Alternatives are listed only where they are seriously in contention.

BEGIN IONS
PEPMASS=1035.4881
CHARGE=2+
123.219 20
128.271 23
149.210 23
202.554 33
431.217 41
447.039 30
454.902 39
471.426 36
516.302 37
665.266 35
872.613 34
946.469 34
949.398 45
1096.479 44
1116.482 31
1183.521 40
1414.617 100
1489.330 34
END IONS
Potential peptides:
  ITSELLTESFGNIQC[+57.0215]DDK, probability 0.90
Modified residues: carbamidomethylation on C15
Formula: C87H140N22O34S
Calculated monoisotopic mass: 2068.9623 Da
Precursor mass error: -0.3 ppm
Share of listed intensity explained: 30%
Cleavages seen: 5 of 17
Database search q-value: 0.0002
Organism: Trichoplusia ni
Neutral mass: 2068.962 Da
Stretches of unproven order: I1-E4, L5-E8, G11-I13, Q14-K18
Interpreted peaks: 431.22 (b4), 665.27 (y5), 949.40 (y8), 1096.48 (y9), 1183.52 (y10)

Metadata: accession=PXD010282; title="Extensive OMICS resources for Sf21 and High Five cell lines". Species in the dataset: Spodoptera frugiperda and Trichoplusia ni. Recorded for this sample: strain: High Five; material: cells; extract: tryptic peptides, high pH reversed-phase prefractionated; method: MaxQuant Andromeda peak list, HCD FTMS. The protein sample was treated with trypsin for digestion. Multiply charged fragments may be listed at their singly charged m/z, since the data were charge-deconvoluted.